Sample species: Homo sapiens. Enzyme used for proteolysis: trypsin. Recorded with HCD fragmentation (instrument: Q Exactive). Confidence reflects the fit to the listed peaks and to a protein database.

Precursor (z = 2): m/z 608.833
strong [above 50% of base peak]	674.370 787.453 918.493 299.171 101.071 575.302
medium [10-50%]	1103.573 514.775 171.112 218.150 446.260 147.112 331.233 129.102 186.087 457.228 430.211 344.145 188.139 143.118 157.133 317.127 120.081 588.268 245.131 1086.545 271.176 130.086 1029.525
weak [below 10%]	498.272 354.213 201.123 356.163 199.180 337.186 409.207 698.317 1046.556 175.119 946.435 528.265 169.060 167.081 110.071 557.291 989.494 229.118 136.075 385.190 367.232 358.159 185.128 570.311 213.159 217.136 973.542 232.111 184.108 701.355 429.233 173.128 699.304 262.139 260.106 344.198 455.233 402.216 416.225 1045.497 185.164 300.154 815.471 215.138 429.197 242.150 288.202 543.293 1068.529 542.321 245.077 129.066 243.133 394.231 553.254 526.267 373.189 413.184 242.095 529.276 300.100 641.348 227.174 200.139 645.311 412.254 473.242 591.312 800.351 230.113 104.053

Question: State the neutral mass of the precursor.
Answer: 1215.651 Da, where the mass equals 2 times (m/z − 1.00728).

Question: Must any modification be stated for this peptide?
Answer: No reportable modification.

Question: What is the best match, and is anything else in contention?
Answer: LGQMLVEDIAK
Conf.: near certain
Other contenders: none in contention

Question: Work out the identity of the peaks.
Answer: [(101.071, "Imm-Q"), (104.053, "Imm-M"), (129.102, "y1-H2O"), (130.086, "y1-NH3"), (143.118, "a2"), (147.112, "y1"), (157.133, "internal-IA-CO"), (171.112, "b2"), (185.128, "internal-IA"), (185.164, "internal-LV-CO"), (186.087, "internal-GQ"), (200.139, "y2-H2O"), (201.123, "y2-NH3"), (213.159, "internal-LV"), (217.136, "internal-ML-CO"), (218.150, "y2"), (229.118, "internal-VE"), (232.111, "internal-QM-CO"), (245.077, "internal-ED"), (245.131, "internal-ML"), (260.106, "internal-QM"), (271.176, "a3"), (299.171, "b3"), (300.154, "internal-DIA"), (317.127, "internal-GQM"), (331.233, "y3"), (344.145, "internal-VED"), (344.198, "internal-MLV"), (358.159, "internal-EDI"), (373.189, "internal-QML"), (394.231, "y7++"), (402.216, "a4"), (413.184, "b4-NH3"), (429.197, "internal-EDIA"), (429.233, "y4-NH3"), (430.211, "b4"), (446.260, "y4"), (457.228, "internal-LVED"), (473.242, "internal-MLVE"), (514.775, "y9-H2O++"), (526.267, "b5-NH3"), (543.293, "b5"), (557.291, "y5-H2O"), (575.302, "y5"), (674.370, "y6"), (787.453, "y7"), (918.493, "y8"), (1029.525, "y9-NH3"), (1046.556, "y9"), (1086.545, "y10-NH3"), (1103.573, "y10")]

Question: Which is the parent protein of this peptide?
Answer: Glutathione hydrolase 5 proenzyme (GGT5, P36269), residues 240 to 250.